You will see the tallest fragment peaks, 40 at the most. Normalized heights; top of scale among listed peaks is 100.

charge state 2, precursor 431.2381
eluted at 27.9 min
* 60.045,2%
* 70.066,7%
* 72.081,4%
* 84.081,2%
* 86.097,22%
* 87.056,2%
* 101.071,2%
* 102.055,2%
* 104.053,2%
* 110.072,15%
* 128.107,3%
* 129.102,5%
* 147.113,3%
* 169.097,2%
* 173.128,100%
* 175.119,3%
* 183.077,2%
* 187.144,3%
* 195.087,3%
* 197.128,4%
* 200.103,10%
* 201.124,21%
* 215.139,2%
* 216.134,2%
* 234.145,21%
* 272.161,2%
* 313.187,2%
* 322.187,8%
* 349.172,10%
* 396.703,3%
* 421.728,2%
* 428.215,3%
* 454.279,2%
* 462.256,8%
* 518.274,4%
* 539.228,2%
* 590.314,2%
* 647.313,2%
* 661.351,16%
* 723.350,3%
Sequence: SIAQLN(deam)SK
Confidence: 99%
Lower-ranked matches: none in contention
Modified residues: deamidation on N6
Molecular formula: C36H64N10O14
Error: +1.5 ppm
Share of listed intensity explained: 74%
Bond coverage: 6 of 7
Protein match: Neprilysin (MME, E1BPL8)
Protein positions: 187-194
Organism: Bos taurus
Observed mass: 860.462 Da
Order not fixed by the main ion series: S1-I2
Matched peaks:
147.11 y1
234.15 y2
349.17 y3
462.26 y4
590.31 y5
661.35 y6
201.12 b2
272.16 b3
129.10 y1-H2O
216.13 y2-H2O
60.05 a1
173.13 a2
200.10 AQ internal
313.19 IAQ internal
428.22 AQLN(deam) internal
84.08 immonium K-NH3
86.10 immonium L/I
101.07 immonium Q

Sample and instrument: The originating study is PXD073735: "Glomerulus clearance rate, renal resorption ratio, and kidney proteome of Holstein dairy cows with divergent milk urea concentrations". Taxon: Bos taurus. Experimental condition: strain: German Holstein; material: kidney cortex and medulla; medium: total mixed ration, 15% crude protein. The enzyme used for digestion was trypsin. Acquisition instrument: Q Exactive HF.